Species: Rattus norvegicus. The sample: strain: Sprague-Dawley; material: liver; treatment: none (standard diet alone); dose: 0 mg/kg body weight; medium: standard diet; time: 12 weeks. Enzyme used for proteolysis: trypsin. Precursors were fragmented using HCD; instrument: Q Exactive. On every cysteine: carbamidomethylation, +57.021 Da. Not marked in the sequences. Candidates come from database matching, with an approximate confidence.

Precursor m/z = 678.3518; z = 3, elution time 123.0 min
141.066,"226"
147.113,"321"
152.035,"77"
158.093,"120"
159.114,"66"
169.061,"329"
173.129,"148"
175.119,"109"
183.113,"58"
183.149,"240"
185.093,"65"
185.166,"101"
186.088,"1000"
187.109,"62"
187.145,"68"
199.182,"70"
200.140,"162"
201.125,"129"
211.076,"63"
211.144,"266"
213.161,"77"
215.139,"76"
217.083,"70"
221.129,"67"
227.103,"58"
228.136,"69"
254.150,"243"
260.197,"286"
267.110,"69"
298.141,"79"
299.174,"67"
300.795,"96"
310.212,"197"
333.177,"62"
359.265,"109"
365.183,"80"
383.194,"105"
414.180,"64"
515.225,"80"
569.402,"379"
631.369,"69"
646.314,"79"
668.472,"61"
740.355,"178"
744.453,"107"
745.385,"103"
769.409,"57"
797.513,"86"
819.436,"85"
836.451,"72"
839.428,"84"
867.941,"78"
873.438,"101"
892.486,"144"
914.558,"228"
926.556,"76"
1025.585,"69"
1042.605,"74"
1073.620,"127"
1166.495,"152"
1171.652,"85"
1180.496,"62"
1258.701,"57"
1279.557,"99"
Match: ANITFEHM(ox)FEEVPIVIK
Probability: 99%
Close rivals: none
Modified residues: oxidation on M8
Elemental formula: C94H145N21O27S
Matched intensity: 42%
Cleavages seen: 10 of 16
Protein: Eukaryotic translation initiation factor 3 subunit H (Eif3h, Q6P9U8)
Measured neutral mass: 2032.034 Da
Stretches of unproven order: A1-N2, T4-M8, P13-I14
Fragment matches:
mz,ion
147.113,y1+
158.093,a2+
169.061,b2-NH3+
186.088,b2+
260.197,y2+
299.174,b3+
310.212,VPI internal
359.265,y3+
383.194,b4-NH3+
414.180,FEH internal
515.225,TFEH internal
569.402,y5+
668.472,y6+
797.513,y7+
867.941,y14++
926.556,y8+
1073.620,y9+